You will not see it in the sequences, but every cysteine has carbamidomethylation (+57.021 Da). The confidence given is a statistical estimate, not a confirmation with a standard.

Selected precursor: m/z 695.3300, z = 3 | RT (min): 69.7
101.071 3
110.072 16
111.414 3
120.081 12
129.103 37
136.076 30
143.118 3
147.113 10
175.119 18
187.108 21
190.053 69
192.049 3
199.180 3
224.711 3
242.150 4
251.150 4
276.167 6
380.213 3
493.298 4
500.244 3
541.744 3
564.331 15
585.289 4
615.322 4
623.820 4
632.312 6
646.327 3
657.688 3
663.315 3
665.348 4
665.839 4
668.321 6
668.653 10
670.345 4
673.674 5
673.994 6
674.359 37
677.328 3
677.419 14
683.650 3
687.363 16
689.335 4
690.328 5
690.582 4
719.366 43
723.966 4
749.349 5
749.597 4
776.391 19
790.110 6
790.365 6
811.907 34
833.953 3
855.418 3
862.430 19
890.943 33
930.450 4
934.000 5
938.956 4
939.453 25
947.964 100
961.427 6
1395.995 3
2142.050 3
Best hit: (ac)-M(ox)NGTANPLLDREEHCLR
Match confidence: firm
PTMs: acetylation on the N-terminus and oxidation on M1
Molecular formula: C84H138N28O30S2
Mass error: +5.1 ppm
Protein's organism: Homo sapiens
Observed mass: 2082.968 Da
Stretches of unproven order: P7-D10, R11-E13, H14-L16
Fragment ions:
- y1, 175.119
- y4, 585.289
- y7++, 500.244
- y11++, 719.366
- y12++, 776.391
- y13++, 811.907
- y14++, 862.430
- y15++, 890.943
- y16++, 947.964
- y16+++, 632.312
- b1, 190.053
- y16-H2O++, 938.956
- y16-NH3++, 939.453
- p-CH4SO+++, 673.994
- immonium H, 110.072

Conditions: The biological source of the sample is Homo sapiens. Experimental condition: strain: K562; material: nuclear fraction; extract: total protein; method: nanoLC-MS/MS Q Exactive Plus, data-dependent. Digestion protease: trypsin. Precursor fragmentation: HCD.